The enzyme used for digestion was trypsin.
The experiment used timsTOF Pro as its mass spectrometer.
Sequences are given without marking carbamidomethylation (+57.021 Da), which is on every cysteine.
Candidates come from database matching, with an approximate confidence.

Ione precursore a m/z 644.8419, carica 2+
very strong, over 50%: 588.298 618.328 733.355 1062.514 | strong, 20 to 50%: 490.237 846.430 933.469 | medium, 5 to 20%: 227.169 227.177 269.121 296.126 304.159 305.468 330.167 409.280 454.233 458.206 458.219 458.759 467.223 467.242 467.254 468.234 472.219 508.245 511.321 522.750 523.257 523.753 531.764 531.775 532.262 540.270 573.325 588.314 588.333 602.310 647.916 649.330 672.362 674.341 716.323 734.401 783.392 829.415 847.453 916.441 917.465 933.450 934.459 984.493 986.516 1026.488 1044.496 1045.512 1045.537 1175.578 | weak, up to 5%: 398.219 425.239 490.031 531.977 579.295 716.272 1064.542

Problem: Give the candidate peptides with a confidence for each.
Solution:
1) ILESLDKWER (very strong)

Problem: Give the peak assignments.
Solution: 304.159 [y2], 490.237 [y3], 618.328 [y4], 733.355 [y5], 846.430 [y6], 933.469 [y7], 467.242 [y7 2+], 1062.514 [y8], 531.764 [y8 2+], 1175.578 [y9], 588.314 [y9 2+], 227.177 [b2], 472.219 [y3-H2O], 716.323 [y5-NH3], 829.415 [y6-NH3], 916.441 [y7-NH3], 1044.496 [y8-H2O], 1045.512 [y8-NH3], 522.750 [y8-H2O 2+], 523.257 [y8-NH3 2+], 579.295 [y9-H2O 2+], 425.239 [b4-H2O]

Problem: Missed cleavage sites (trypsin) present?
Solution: 1 (after K7).

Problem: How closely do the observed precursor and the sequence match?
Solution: theoretical_mz=644.8484; error=-10.1 ppm.

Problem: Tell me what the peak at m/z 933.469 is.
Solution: m/z 933.469 is due to y7, that is, the last 7 residues (SLDKWER), charge 1+.

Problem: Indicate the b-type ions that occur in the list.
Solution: b2.